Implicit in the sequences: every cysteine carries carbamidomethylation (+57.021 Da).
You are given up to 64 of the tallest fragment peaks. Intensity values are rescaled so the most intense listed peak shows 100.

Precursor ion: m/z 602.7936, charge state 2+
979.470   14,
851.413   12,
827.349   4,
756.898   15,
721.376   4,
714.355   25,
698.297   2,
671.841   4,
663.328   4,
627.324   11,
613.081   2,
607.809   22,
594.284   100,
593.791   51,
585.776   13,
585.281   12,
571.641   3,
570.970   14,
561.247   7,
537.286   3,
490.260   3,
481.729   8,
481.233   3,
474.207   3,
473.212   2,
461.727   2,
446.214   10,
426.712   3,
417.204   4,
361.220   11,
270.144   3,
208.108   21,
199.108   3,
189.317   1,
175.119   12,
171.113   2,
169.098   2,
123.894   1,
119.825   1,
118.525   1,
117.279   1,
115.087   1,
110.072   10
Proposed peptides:
1. QPQHSHESVR (near certain, 99%)
Modifications: none
Formula: C49H77N19O17
Calculated mass: 1203.5745 Da
Precursor error: -1.5 ppm
Intensity explained: 70%
Species: Homo sapiens
Order not fixed by the main ion series: Q1-P2, S8-V9
Identified fragments: 110.07: imm(H); 175.12: y1; 208.11: b2-H2O; 361.22: y3; 417.20: y7-H2O^2; 474.21: b4-NH3; 481.23: y8-H2O^2; 481.73: y8-NH3^2; 490.26: y4; 561.25: b5-NH3; 593.79: p-H2O^2; 594.28: p-NH3^2; 627.32: y5; 698.30: b6-NH3; 714.36: y6; 827.35: b7-NH3; 851.41: y7; 979.47: y8

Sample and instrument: The sample was taken from Homo sapiens. Which fragmentation method? HCD.